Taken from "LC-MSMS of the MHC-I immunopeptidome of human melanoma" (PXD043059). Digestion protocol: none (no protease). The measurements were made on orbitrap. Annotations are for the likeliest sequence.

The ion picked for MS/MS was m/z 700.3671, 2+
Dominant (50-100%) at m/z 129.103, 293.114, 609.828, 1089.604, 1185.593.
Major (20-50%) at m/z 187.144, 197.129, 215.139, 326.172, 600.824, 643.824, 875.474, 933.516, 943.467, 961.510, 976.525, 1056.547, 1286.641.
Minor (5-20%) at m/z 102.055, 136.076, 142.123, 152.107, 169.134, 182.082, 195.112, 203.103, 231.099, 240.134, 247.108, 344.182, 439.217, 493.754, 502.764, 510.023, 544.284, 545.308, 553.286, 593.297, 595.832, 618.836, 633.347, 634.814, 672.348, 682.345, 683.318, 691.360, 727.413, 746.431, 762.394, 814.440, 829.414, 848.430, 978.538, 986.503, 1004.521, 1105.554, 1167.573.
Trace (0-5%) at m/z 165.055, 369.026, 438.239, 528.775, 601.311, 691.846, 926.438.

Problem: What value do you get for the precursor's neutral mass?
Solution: 1398.720 Da, obtained as 2 × (m/z − 1.00728).

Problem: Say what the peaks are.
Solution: 182.082 y1 +Y, 439.217 y3 +KE, 829.414 y6 +RSF, 943.467 y7 +N, 1056.547 y8 +I, 528.775 y8^2+, 1185.593 y9 +E, 593.297 y9^2+, 1286.641 y10 +T, 643.824 y10^2+, 215.139 b2 +LT, 344.182 b3 +E, 727.413 b6 +INR, 814.440 b7 +S, 961.510 b8 +F, 1089.604 b9 +K, 545.308 b9^2+, 609.828 b10^2+ +E, 293.114 y2-18, 926.438 y7-17, 1167.573 y9-18, 634.814 y10-18^2+, 197.129 b2-18, 326.172 b3-18, 600.824 b10-18^2+, 601.311 b10-17^2+, 187.144 a2, 933.516 a8, 691.360 precursor-18^2+, 691.846 precursor-17^2+, 203.103 int. TE-28, 231.099 int. TE, 102.055 immonium E, 136.076 immonium Y

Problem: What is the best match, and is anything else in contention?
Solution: {"LTEINRSFKEY": "very strong"}